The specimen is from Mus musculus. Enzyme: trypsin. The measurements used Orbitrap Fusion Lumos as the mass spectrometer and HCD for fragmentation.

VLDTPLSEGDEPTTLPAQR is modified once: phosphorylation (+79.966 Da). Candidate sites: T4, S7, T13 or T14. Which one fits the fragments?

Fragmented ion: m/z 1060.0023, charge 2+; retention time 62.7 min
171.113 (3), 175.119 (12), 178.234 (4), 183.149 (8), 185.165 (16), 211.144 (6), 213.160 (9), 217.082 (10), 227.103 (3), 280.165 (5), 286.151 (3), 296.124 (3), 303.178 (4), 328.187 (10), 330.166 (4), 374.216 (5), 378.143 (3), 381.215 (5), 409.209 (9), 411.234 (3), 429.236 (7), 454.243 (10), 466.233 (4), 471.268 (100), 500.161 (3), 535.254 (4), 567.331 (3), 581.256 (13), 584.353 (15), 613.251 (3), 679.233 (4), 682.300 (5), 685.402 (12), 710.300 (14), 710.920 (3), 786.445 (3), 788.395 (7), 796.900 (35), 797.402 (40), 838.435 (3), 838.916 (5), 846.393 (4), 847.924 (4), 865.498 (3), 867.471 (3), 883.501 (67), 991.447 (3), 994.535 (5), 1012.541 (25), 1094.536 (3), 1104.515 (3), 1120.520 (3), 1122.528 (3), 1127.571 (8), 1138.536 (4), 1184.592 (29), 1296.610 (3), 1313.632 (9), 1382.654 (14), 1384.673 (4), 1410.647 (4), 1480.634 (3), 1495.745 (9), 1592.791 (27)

S7 is the modified position, so the peptide reads VLDTPLS(ph)EGDEPTTLPAQR. ion(s): b4 at 429.236 and y13 at 1480.634 | fits: S7 | does not fit: T4. A modification at S7 accounts for y8 at 883.501, y9 at 1012.541 and y11 at 1184.592, whereas one at T13 does not. y8 at 883.501, y9 at 1012.541 and y11 at 1184.592 will fit S7 but will not fit T14.

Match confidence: very strong
Fragment annotation:
  175.119 y1
  303.178 y2
  374.216 y3
  471.268 y4
  584.353 y5
  685.402 y6
  786.445 y7
  883.501 y8
  1012.541 y9
  1127.571 y10
  1184.592 y11
  1313.632 y12
  1480.634 y13
  213.160 b2
  328.187 b3
  429.236 b4
  286.151 y2-NH3
  454.243 y4-NH3
  567.331 y5-NH3
  865.498 y8-H2O
  994.535 y9-H2O
  1296.610 y12-NH3
  1382.654 y13-H3PO4
  1495.745 y14-H3PO4
  1592.791 y15-H3PO4
  796.900 y15-H3PO4^2
  1138.536 b11-H3PO4
  185.165 a2
  183.149 int(PL-CO)
  211.144 int(PL)
  217.082 int(DT)
  227.103 int(EP)
  330.166 int(LDT)
  378.143 int(PLS(ph))
  679.233 int(PLS(ph)EGD)
  797.402 y15-H3PO4^2 iso1